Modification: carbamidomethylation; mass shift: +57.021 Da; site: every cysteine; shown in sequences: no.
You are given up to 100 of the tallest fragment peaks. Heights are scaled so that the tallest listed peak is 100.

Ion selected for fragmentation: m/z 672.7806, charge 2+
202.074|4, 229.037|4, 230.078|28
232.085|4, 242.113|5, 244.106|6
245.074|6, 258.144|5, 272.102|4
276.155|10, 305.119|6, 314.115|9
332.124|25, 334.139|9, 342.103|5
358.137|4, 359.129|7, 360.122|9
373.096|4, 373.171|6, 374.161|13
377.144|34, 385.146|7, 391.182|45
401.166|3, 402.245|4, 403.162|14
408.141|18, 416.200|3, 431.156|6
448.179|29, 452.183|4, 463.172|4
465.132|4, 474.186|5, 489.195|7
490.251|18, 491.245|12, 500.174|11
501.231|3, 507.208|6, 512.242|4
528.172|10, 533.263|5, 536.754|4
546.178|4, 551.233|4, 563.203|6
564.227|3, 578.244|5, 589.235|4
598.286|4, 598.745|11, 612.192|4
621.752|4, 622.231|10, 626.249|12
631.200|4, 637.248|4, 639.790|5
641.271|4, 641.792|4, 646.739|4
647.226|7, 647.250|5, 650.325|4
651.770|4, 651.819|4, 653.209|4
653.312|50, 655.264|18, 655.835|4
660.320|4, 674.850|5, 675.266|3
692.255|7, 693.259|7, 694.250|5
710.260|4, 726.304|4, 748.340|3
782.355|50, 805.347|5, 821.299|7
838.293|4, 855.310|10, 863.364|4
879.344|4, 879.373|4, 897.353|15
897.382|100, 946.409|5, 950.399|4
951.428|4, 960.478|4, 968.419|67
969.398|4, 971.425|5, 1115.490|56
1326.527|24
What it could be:
  DNFADEYVDEK (99%)
Calculated mass: 1343.5517 Da | Intensity explained: 57% | Source protein: Ribosomal RNA small subunit methyltransferase NEP1 (EMG1, Q06287) | Protein's organism: Saccharomyces cerevisiae
Peak identities: 230.078: b(2)+; 258.144: y(2)-H2O+; 276.155: y(2)+; 334.139: int FAD; 359.129: b(3)-H2O+; 360.122: b(3)-NH3+; 373.171: y(3)-H2O+; 374.161: y(3)-NH3+; 377.144: b(3)+; 391.182: y(3)+; 408.141: int DEY; 431.156: b(4)-NH3+; 448.179: b(4)+; 490.251: y(4)+; 507.208: int DEYV; 546.178: b(5)-NH3+; 563.203: b(5)+; 653.312: y(5)+; 692.255: b(6)+; 782.355: y(6)+; 838.293: b(7)-NH3+; 855.310: b(7)+; 879.373: y(7)-H2O+; 897.382: y(7)+; 950.399: y(8)-H2O+; 968.419: y(8)+; 1115.490: y(9)+

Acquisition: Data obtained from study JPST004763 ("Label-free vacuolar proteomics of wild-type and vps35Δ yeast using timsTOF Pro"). Species of origin: Saccharomyces cerevisiae. Sample conditions: strain: BY4741; material: isolated vacuoles; genotype: vps35 deletion; time: stationary phase. Cleaved with trypsin. Measurements were performed with timsTOF Pro as the instrument.